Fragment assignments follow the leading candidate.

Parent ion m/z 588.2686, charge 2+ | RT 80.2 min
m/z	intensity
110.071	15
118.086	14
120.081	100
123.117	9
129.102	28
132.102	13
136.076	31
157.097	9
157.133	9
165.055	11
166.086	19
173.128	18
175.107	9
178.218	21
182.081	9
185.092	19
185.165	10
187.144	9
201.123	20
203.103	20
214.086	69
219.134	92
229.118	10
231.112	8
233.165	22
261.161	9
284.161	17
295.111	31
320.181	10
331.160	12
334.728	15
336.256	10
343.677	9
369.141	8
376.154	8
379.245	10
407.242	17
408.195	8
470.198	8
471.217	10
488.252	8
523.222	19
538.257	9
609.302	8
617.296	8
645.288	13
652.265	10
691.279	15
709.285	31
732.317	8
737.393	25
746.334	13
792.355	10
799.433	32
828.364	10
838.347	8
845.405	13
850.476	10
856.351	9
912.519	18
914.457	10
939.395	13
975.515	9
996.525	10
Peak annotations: y1 +V = 118.086, y2 +T = 219.134, y3 +T = 320.181, b2 +FM(ox) = 295.111, b3 +L = 408.195, b4 +D = 523.222, b5 +E = 652.265, b6 +G = 709.285, b7 +F = 856.351, y2-18 = 201.123, b2-64 = 231.112, b6-64 = 645.288, b6-18 = 691.279, b7-64 = 792.355, b7-18 = 838.347, b8-18 = 939.395, a7 = 828.364, internal-M(ox)LD = 376.154, imm. F = 120.081
Candidate sequences:
1) FM(ox)LDEGFTTV, 0.99
Formula: C53H78N10O18S
Mass error: +0.9 ppm
Matched intensity: 39%
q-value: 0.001
Source protein: 2'-5'-oligoadenylate synthase-like protein (OASL, Q15646)
Residues: 254-263
Species: Homo sapiens
Observed mass: 1174.523 Da
Stretches of unproven order: F1-M2

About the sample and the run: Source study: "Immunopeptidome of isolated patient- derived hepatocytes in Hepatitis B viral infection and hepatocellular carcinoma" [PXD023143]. Biological source: Homo sapiens. The study maps HLA class I peptides presented by primary hepatocytes isolated from liver tissue of patients with HBV infection and/or hepatocellular carcinoma, to find HBV-derived and tumour-associated antigen peptides for immunotherapy. Hepatocytes from tumour-free and tumour tissues were isolated without perfusion, HLA-I complexes were immunoprecipitated, and the eluted peptides were identified by LC-MS/MS. Sample details: extract: HLA-I bound peptides (immunoprecipitation). Sample preparation did not include digestion with a protease. Data were collected with HCD fragmentation on Orbitrap Fusion Lumos.